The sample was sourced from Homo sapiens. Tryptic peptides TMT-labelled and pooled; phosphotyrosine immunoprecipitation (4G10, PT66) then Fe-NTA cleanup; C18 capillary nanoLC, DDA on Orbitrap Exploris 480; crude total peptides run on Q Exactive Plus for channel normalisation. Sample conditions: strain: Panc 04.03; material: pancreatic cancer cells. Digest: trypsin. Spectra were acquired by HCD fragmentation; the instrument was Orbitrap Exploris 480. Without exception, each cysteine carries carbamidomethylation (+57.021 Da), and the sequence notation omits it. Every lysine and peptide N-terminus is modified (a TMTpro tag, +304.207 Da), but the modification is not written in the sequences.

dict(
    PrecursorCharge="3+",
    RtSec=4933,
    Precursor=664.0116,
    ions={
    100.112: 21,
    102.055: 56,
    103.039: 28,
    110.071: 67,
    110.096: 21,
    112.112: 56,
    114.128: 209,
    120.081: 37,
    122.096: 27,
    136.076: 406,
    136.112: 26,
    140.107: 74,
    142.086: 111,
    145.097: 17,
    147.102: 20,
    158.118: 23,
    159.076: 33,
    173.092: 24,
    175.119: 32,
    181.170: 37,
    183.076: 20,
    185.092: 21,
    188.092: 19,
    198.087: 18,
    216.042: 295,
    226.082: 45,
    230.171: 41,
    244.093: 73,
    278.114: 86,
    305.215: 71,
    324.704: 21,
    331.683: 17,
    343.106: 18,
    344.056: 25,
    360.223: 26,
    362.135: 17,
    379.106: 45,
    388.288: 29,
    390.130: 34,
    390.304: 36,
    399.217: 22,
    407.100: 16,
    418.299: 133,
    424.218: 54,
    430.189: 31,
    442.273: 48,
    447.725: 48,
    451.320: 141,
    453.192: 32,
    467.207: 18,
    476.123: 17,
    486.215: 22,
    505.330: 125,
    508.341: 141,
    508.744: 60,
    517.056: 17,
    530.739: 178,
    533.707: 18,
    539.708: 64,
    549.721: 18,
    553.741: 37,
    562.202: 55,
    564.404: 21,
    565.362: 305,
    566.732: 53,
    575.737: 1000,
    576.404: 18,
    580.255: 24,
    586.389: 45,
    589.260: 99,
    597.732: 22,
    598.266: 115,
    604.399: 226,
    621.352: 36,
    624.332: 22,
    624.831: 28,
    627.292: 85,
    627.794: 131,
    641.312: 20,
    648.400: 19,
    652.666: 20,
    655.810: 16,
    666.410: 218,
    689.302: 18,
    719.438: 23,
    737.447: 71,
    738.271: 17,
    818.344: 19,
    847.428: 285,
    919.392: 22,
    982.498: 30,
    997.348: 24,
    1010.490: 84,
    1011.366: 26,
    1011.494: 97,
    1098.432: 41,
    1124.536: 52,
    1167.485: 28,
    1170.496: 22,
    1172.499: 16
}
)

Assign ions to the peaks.
451.32,y1
508.34,y2
565.36,y3
666.41,y4
737.45,y5
418.30,b1
505.33,b2
604.40,b3
847.43,b4
1010.49,b5
1124.54,b6
648.40,y4-H2O
324.70,y4-H2O^2+
719.44,y5-H2O
360.22,y5-H2O^2+
586.39,b3-H2O
390.30,a1
576.40,a3
982.50,a5
102.06,imm. E
136.08,imm. Y
216.04,imm. Y(ph)
305.22,tag ion
1011.49,b5 isotope

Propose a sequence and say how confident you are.
ISVY[+79.9663]YNEATGGK
Match confidence: 99%

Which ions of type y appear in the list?
y1, y2, y3, y4 and y5.

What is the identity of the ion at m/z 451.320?
Assignment for m/z 451.320: y1, i.e. the last residue (K), charge 1+.

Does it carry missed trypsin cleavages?
No missed sites.

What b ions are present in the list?
b1, b2, b3, b4, b5 and b6.